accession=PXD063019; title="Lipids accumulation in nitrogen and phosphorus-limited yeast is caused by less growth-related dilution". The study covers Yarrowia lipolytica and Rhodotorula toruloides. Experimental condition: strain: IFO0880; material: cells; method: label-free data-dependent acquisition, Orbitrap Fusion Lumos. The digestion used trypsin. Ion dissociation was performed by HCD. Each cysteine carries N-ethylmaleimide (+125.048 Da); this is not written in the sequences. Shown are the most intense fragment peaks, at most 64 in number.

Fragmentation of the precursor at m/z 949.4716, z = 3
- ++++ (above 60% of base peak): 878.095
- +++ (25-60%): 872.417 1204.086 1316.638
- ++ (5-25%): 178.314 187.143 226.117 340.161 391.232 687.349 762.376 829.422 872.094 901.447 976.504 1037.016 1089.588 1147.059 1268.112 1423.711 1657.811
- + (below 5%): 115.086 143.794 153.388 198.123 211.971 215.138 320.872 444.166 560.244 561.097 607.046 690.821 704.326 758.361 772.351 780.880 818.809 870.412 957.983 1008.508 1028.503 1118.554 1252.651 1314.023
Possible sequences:
#1 TLPQNGYGTLGSPHGNYLTLNEGAPFK (prob. 99%)
PTMs: none; Mass error: -3.7 ppm; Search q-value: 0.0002; Observed mass: 2845.393 Da; Order not shown by the fragments: T1-L2, G11-S12, P13-N16, T19-L20, N21-A24, P25-K27
Ions assigned: 391.23 -> y3 +PFK, 762.38 -> y7, 976.50 -> y9 +TL, 1089.59 -> y10 +L, 1252.65 -> y11 +Y, 1657.81 -> y15, 829.42 -> y15^2+, 901.45 -> y17^2+ +GS, 957.98 -> y18^2+ +L, 1008.51 -> y19^2+ +T, 1037.02 -> y20^2+ +G, 1118.55 -> y21^2+ +Y, 1147.06 -> y22^2+ +G, 1204.09 -> y23^2+ +N, 1268.11 -> y24^2+ +Q, 1316.64 -> y25^2+ +P, 878.10 -> y25^3+, 215.14 -> b2 +TL, 1028.50 -> b10-NH3, 870.41 -> b17-H2O^2+, 187.14 -> a2, 1423.71 -> p^2+, 198.12 -> PQ-CO internal, 226.12 -> PQ internal, 340.16 -> PQN internal, 560.24 -> PQNGY internal